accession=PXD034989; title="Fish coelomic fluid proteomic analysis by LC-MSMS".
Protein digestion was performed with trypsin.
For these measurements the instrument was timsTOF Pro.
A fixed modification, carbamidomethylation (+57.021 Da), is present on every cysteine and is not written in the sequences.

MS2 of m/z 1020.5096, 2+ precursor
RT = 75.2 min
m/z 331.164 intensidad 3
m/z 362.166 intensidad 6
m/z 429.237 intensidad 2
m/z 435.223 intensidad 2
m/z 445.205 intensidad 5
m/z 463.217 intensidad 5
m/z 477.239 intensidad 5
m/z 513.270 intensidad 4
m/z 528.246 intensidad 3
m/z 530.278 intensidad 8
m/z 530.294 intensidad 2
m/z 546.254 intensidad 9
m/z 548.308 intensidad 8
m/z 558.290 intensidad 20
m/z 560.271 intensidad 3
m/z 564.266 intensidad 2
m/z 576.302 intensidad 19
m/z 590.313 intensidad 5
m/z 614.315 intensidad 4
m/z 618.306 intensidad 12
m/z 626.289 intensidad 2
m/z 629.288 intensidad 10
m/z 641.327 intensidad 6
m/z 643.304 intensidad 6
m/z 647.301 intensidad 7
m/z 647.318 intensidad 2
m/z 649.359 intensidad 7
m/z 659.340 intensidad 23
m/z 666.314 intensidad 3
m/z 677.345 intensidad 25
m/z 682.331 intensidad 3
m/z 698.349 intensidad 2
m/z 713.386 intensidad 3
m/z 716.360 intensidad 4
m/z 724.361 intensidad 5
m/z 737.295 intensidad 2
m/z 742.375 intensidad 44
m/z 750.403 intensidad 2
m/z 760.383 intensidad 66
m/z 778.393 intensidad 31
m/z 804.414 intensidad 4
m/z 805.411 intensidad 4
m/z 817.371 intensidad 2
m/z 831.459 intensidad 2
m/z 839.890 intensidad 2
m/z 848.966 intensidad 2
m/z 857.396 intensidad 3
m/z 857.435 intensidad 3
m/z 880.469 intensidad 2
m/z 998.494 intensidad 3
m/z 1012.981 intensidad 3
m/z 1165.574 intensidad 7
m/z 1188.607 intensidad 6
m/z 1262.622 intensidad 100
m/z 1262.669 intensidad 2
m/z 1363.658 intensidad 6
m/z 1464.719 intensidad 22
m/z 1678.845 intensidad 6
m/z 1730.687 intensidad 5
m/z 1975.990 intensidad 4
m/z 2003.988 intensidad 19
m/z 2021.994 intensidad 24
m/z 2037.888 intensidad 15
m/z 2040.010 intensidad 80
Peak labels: b3 (362.166) | y4-17 (429.237) | a4 (435.223) | b4-18 (445.205) | b4 (463.217) | internal-PPTYS (546.254) | a5 (548.308) | b5-18 (558.290) | b5 (576.302) | y6 (618.306) | b6-18 (659.340) | b6 (677.345) | y13^2 (682.331) | y14-17^2 (724.361) | a7 (750.403) | b7-18 (760.383) | b7 (778.393) | y8 (804.414) | b8-18 (857.435) | y17-18^2 (880.469) | y11 (1165.574) | y12 (1262.622) | y13 (1363.658) | y14 (1464.719) | y16 (1678.845) | precursor (2040.010)
Assignment: FDVTLTTPPTYSVGDEGLK (strong, 90%)
Mods: none | Calculated mass: 2039.0099 Da | Explained intensity: 67% | Bond coverage: 8 of 18 | Protein: Alpha-2-macroglobulin-like protein 1 (LOC113048789, A0A6P6K2X9) | Protein positions: 226-244 | Precursor neutral mass: 2039.005 Da